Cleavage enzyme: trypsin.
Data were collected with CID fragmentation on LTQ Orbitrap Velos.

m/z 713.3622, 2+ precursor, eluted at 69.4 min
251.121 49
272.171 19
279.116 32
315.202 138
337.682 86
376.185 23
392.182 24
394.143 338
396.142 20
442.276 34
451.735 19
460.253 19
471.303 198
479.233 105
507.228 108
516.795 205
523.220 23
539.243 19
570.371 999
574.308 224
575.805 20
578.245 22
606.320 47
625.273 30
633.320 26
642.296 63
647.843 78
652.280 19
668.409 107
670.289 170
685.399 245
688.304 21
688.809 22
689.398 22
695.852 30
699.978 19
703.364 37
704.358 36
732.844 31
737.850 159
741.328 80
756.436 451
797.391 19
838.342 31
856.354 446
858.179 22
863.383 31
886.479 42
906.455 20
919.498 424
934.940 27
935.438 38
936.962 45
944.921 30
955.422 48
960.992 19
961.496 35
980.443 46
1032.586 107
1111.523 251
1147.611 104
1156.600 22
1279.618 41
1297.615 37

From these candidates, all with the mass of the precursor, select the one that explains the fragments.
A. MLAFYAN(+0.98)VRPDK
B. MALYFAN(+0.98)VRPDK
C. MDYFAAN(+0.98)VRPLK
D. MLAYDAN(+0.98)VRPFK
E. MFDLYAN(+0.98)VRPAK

Answer: E
Counting the matched b and y ions gives 2 for A, 3 for B, 2 for C, 3 for D and 21 for E.

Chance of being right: 99%
Fragment ions:
ion	m/z
a2	251.121
b2	279.116
y3	315.202
int. FDL	376.185
int. DLY	392.182
b3	394.143
y8-NH3++	451.735
y8++	460.253
y4	471.303
a4	479.233
b4	507.228
y9++	516.795
y5	570.371
y10++	574.308
a5	642.296
y11++	647.843
b5-H2O	652.280
b5	670.289
y6	685.399
p-H2O++	704.358
b6	741.328
y7	756.436
b7-H2O	838.342
b7	856.354
y8	919.498
b8	955.422
y9	1032.586
b9	1111.523
y10	1147.611
b11	1279.618